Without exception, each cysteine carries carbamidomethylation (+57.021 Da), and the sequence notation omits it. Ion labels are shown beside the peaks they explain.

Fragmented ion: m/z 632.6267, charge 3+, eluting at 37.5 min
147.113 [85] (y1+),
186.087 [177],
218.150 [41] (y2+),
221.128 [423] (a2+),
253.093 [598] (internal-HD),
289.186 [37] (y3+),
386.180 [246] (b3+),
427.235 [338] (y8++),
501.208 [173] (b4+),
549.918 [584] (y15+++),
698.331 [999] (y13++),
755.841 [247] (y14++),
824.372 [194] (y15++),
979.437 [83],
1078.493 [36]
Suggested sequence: TFHDPSQDDAREAHAAK - 90%
Mods: none; Elemental formula: C79H118N26O29; Intensity explained: 93%; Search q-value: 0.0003; From protein: Succinate--CoA ligase [ADP-forming] subunit beta (sucC, Q88FB2)

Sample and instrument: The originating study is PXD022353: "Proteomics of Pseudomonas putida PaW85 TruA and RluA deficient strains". The sample was prepared from Pseudomonas putida KT2440. Conditions of this sample: strain: PaW85 (KT2440 isogenic); material: whole cells; genotype: truA deletion; medium: M9 glucose + casamino acids; time: mid-log phase. Enzyme: trypsin. Instrument of acquisition: LTQ Orbitrap XL.